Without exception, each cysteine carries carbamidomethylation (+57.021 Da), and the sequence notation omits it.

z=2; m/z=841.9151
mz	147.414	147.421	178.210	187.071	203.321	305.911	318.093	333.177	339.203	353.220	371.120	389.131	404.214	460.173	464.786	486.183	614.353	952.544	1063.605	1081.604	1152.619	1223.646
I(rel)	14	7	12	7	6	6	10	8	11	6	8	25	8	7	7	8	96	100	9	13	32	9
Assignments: {"y3": 333.177, "y4": 404.214, "y6": 614.353, "y9": 952.544, "y10": 1081.604, "y11": 1152.619, "y12": 1223.646, "b4": 389.131, "b5": 460.173, "b4-H2O": 371.120, "internal DA": 187.071, "internal SDD": 318.093, "internal PLQ": 339.203, "internal PLAA": 353.220}
Likeliest peptide: ASDDAAAEPLQPLAADK
Match confidence: 99%
PTMs: none
Formula: C71H115N19O28
Calculated mass: 1681.8159 Da
Mass error: -0.1 ppm
Matched intensity: 83%
Bonds covered: 8 of 16
Source protein: Tyrosine-protein kinase receptor (LOC113501838, A0A7E5WE26)
Protein positions: 1428-1444
Protein's organism: Trichoplusia ni
Measured neutral mass: 1681.816 Da
Stretches of unproven order: A1-D4, P9-Q11, P12-L13, A15-K17

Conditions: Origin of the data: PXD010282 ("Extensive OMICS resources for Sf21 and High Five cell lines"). Organisms in this study: Spodoptera frugiperda and Trichoplusia ni. Proteogenomic resource study building genome assemblies and gene predictions for the insect cell lines Sf21 (Spodoptera frugiperda) and High Five (Trichoplusia ni). Deep proteomes of each cell line were acquired to validate predicted genes; there is no experimental treatment. Sample details: strain: High Five; material: cells; extract: tryptic peptides, high pH reversed-phase prefractionated; method: MaxQuant Andromeda peak list, HCD FTMS. Protease used: trypsin. Fragment m/z values are singly charged equivalents where a charge could be assigned, and as recorded otherwise.